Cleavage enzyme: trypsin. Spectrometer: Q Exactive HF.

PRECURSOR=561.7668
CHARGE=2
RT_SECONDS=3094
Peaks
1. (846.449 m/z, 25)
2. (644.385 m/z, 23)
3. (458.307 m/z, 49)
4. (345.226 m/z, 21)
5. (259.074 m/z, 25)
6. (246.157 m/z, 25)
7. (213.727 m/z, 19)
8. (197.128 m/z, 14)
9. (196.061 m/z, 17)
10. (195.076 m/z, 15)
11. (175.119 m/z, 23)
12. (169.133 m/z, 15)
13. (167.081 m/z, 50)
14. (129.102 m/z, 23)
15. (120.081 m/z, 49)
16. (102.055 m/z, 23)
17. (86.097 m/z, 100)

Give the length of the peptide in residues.
9 residues in total.

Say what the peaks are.
86.097	immonium L/I
102.055	a1
175.119	y1
246.157	y2
259.074	b2-H2O
345.226	y3
458.307	y4
644.385	y5
846.449	y7

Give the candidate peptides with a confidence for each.
EM[Oxidation]SDWLVAR, very high

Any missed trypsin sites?
None present.

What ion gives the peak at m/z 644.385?
The ion at m/z 644.385 is y5, corresponding to the last 5 residues (WLVAR), charge 1+.

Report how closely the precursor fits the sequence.
theoretical_mz=561.7660; error=+1.3 ppm.